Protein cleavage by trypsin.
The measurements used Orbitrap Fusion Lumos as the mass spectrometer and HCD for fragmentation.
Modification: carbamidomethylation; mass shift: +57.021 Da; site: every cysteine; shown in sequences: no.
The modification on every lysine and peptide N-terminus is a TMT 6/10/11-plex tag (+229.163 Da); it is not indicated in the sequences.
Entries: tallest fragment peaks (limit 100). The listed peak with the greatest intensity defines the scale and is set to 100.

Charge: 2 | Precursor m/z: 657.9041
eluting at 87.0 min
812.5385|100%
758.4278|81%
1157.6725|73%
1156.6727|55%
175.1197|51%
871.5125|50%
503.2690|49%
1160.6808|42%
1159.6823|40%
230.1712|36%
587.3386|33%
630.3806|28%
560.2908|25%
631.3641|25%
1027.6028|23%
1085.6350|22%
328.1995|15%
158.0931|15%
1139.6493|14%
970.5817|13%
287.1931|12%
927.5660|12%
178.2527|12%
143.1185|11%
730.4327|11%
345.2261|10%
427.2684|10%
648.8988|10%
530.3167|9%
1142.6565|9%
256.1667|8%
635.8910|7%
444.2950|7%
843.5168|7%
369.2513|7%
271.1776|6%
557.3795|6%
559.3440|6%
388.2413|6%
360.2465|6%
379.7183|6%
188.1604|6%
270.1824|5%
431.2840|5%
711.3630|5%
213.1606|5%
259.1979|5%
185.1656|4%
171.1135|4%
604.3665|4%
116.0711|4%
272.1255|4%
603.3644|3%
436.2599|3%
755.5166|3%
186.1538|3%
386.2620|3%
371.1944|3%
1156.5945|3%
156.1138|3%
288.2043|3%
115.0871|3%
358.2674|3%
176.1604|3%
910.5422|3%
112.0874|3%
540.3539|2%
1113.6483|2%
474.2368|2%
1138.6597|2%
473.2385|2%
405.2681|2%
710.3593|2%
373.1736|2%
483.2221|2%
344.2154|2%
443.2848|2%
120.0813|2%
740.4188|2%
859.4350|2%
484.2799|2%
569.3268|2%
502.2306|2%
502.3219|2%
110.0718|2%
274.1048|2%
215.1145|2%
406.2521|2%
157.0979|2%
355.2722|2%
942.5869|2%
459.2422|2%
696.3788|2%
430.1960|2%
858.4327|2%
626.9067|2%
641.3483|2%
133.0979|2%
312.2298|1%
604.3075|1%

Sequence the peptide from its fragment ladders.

Precursor: m/z 657.9041; charge: 2+; neutral mass: 1313.794 Da.

The y series is read from the C-terminus and starts from water plus a proton (19.018):
y1 175.1197: +156.1019 = R
y2 288.2043: +113.0846 = L/I
y3 345.2261: +57.0218 = G
y4 444.2950: +99.0689 = V
y5 557.3795: +113.0845 = L/I
y7 755.5166: +198.1371 = possibly V + V
y8 812.5385: +57.0219 = G
y9 927.5660: +115.0275 = D
The whole peptide (MH+) lies 387.23 above the last y ion, matching perhaps A + S, or G + T, after taking off the terminal +229.16 (order unknown)

b ladder (N-terminus first), start = proton (1.007):
b1 287.1931: +286.1858 = G with the terminal +229.16
b2 388.2413: +101.0482 = T
b3 503.2690: +115.0277 = D
b4 560.2908: +57.0218 = G
b6 758.4278: +198.1370 = possibly V + V
b7 871.5125: +113.0847 = L/I
b8 970.5817: +99.0692 = V
b9 1027.6028: +57.0211 = G
The last b ion falls 269.19 short of MH+ minus water, which corresponds to perhaps L/I + R (order unknown)

These singly charged ions give only part of the sequence: GTDG[gap 198.1370]LVGLR. Read L as L or I.

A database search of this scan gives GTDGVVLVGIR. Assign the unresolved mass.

The gap of 198.1370 is VV, calculated 198.137.
Peptide mass: 1313.787 Da (calculated).

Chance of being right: 0.99
Peak annotations: immonium R-NH3 (112.0874), internal GI-CO (143.1185), internal GV (157.0979), y1-NH3 (158.0931), internal GI (171.1135), y1 (175.1197), internal VL-CO (185.1656), internal VL (213.1606), whole tag (230.1712), internal GVV (256.1667), a1 (259.1979), internal LVG (270.1824), y2-NH3 (271.1776), internal DGV (272.1255), internal TDG (274.1048), b1 (287.1931), y2 (288.2043), internal VVL (312.2298), y3-NH3 (328.1995), y3 (345.2261), a2 (360.2465), internal GVVL (369.2513), internal DGVV (371.1944), internal TDGV (373.1736), b2 (388.2413), y4-NH3 (427.2684), y4 (444.2950), b3 (503.2690), y5-NH3 (540.3539), y5 (557.3795), b4 (560.2908), b5-H2O (641.3483), p-H2O 2+ (648.8988), a6 (730.4327), b6-H2O (740.4188), y7 (755.5166), b6 (758.4278), y8 (812.5385), a7 (843.5168), b7 (871.5125), y9-NH3 (910.5422), y9 (927.5660), a8 (942.5869), b8 (970.5817), b9 (1027.6028)